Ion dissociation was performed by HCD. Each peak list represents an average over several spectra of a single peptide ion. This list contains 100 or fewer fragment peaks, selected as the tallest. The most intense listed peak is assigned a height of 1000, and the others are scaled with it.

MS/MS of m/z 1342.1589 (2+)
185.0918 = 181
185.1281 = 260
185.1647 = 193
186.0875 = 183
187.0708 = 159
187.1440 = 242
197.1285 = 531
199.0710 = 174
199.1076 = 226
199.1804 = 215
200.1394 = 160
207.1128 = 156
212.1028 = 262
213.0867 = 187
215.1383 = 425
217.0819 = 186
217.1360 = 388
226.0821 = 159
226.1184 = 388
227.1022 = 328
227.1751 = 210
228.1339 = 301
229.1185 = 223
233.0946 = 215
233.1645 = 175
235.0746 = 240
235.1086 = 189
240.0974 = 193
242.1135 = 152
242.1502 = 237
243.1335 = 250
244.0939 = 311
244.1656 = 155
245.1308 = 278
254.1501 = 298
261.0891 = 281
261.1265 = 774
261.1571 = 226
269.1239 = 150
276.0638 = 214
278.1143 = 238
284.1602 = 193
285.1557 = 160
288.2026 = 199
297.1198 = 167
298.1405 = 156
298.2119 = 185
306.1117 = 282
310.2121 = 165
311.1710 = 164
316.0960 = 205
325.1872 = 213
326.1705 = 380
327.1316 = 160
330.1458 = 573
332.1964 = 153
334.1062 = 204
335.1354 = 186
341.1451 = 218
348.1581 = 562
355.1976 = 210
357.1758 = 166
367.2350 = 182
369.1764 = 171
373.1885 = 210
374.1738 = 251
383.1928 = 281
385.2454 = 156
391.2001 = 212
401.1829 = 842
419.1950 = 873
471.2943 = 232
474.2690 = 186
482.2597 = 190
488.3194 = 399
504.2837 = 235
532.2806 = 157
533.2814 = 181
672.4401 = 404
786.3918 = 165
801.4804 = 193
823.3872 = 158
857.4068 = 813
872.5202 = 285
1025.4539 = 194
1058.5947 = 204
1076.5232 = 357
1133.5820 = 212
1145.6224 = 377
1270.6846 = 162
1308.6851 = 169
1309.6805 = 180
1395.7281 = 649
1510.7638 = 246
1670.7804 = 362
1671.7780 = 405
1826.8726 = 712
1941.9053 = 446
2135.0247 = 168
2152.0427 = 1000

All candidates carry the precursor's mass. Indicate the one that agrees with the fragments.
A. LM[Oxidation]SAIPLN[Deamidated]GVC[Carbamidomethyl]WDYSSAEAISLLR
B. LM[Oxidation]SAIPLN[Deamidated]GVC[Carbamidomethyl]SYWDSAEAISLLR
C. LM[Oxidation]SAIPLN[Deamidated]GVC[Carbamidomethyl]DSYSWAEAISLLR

It's C: LM[Oxidation]SAIPLN[Deamidated]GVC[Carbamidomethyl]DSYSWAEAISLLR. How many b and y ions does each candidate match? 15 for A, 15 for B and 19 for C.

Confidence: 99%
Peaks accounted for:
ion	m/z
b2-CH4SO	197.1285
b2	261.1265
b3-CH4SO	284.1602
y2	288.2026
internal M[Oxidation]SA	306.1117
internal PLN[Deamidated]	326.1705
b3-H2O	330.1458
b3	348.1581
b4-CH4SO	355.1976
internal PLN[Deamidated]G	383.1928
internal AISL	385.2454
a4	391.2001
b4-H2O	401.1829
b4	419.1950
y4-NH3	471.2943
internal PLN[Deamidated]GV	482.2597
y4	488.3194
a5	504.2837
b5	532.2806
y6	672.4401
y7	801.4804
y8	872.5202
y9	1058.5947
y19²⁺	1076.5232
y10	1145.6224
y11	1308.6851
y11 iso1	1309.6805
y12	1395.7281
y13	1510.7638
y14	1670.7804
y14 iso1	1671.7780
y16	1826.8726
y17	1941.9053
y19-NH3	2135.0247
y19	2152.0427